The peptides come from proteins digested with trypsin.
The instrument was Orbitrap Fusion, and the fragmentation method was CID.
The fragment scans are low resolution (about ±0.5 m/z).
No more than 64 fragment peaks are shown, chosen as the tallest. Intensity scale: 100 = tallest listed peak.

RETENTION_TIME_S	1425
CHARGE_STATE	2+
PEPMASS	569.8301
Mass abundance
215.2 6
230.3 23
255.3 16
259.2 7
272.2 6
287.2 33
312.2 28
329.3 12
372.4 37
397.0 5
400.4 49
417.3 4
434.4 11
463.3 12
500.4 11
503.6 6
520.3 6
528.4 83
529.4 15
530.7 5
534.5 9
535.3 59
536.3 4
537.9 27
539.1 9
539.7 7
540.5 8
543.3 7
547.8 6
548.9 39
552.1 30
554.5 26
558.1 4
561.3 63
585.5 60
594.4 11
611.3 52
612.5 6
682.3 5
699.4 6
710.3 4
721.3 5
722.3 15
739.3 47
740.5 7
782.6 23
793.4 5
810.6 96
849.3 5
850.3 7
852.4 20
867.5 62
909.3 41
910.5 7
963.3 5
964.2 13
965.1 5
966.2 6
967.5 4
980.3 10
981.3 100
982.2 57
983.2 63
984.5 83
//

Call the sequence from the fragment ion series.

For precursor m/z 569.8301 and charge 2+: neutral mass 1137.646 Da.

y ions read from the C-terminal end; the starting point is water plus a proton (19.018):
y2 272.2: +253.2 = a mass that would fit P + R
y3 329.3: +57.1 = G
y5 554.5: +225.2 = a mass that would fit P + Q
y6 611.3: +56.8 = G
y7 739.3: +128.0 = Q
y8 852.4: +113.1 = L/I
Last y -> MH+ (whole peptide): 286.3 = G with the terminal +229.16

From the N-terminus, the b series, with one proton (1.007) as its origin:
b1 287.2: +286.2 = G with the terminal +229.16
b2 400.4: +113.2 = L/I
b3 528.4: +128.0 = Q
b4 585.5: +57.1 = G
b5 682.3: +96.8 = P
b6 810.6: +128.3 = Q
b7 867.5: +56.9 = G
Subtracting water and the last b ion from MH+: 253.1 = a mass that would fit P + R

What the steps support is [TMT6plex]-GLQGPQG{253.2}; they leave the rest open. L is written for L/I.

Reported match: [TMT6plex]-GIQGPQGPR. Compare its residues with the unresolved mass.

253.2: PR, 253.154 by calculation
The whole peptide comes to 1137.646 Da, against 1137.646 measured.

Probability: 0.99
Marked peaks: 255.3 -> y2-NH3, 259.2 -> a1, 272.2 -> y2, 287.2 -> b1, 312.2 -> y3-NH3, 329.3 -> y3, 372.4 -> a2, 400.4 -> b2, 500.4 -> a3, 528.4 -> b3, 529.4 -> b3 isotope, 554.5 -> y5, 561.3 -> prec-H2O++, 585.5 -> b4, 594.4 -> y6-NH3, 611.3 -> y6, 612.5 -> y6 isotope, 682.3 -> b5, 739.3 -> y7, 740.5 -> y7 isotope, 782.6 -> a6, 793.4 -> b6-NH3, 810.6 -> b6, 852.4 -> y8, 867.5 -> b7